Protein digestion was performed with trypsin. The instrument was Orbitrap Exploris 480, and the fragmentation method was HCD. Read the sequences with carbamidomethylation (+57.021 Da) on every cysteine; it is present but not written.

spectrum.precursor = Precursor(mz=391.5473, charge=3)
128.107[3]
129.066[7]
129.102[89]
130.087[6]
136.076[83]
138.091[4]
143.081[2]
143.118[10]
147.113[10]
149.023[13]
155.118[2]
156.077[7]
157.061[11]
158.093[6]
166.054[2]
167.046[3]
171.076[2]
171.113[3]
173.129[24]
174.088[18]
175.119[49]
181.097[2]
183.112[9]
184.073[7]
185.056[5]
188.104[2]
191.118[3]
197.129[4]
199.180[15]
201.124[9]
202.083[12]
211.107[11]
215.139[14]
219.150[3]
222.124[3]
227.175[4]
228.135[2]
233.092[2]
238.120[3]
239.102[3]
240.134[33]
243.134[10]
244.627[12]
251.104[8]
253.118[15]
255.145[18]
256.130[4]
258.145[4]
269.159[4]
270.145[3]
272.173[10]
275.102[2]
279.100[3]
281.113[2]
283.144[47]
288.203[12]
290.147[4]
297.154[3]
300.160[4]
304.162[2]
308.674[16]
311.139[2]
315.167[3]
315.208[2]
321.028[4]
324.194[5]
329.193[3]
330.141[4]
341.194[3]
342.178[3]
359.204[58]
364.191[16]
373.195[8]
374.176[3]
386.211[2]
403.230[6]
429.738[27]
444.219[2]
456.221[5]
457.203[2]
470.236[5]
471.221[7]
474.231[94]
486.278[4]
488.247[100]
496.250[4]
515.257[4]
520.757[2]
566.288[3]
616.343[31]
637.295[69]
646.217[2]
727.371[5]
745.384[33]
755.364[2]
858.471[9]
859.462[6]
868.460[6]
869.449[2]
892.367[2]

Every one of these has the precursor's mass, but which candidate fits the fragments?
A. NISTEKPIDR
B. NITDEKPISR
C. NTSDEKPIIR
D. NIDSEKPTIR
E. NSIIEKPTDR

Answer: E, NSIIEKPTDR.

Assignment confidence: 0.99
Fragment ions: y1+ (175.12), y2+ (290.15), y4+ (488.25), y4++ (244.63), y5+ (616.34), y5++ (308.67), y6+ (745.38), y6++ (373.20), y7+ (858.47), y7++ (429.74), y8++ (486.28), b2+ (202.08), b3+ (315.17), y1-NH3+ (158.09), y4-H2O+ (470.24), y4-NH3+ (471.22), y5-NH3++ (300.16), y6-H2O+ (727.37), y6-H2O++ (364.19), b2-H2O+ (184.07), b2-NH3+ (185.06), b3-H2O+ (297.15), a2+ (174.09)